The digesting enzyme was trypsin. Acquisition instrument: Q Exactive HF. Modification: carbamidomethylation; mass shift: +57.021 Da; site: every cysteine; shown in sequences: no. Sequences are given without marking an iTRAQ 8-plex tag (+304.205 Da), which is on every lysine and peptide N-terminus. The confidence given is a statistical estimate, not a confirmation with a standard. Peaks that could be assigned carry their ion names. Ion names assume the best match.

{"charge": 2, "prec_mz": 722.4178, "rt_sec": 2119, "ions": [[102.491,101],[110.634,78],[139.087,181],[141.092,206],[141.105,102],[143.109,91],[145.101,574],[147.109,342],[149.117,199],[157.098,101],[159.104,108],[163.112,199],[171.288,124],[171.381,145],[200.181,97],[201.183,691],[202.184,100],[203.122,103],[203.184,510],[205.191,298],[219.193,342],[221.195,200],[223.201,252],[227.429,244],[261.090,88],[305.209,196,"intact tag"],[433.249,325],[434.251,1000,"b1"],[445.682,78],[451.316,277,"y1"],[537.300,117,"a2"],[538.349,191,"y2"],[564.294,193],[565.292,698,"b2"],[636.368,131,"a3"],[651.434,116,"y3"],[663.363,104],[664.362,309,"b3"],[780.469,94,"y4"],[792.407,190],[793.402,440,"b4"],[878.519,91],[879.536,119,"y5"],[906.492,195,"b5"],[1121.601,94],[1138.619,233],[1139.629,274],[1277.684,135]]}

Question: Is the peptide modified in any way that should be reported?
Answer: Nope.

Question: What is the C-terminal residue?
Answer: The residue is lysine (K).

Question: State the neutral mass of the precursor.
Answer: In daltons, 1442.821, from (m/z − 1.00728) × 2.

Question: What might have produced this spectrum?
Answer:
1) EMVELSK: confident

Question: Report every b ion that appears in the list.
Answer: b1, b2, b3, b4 and b5.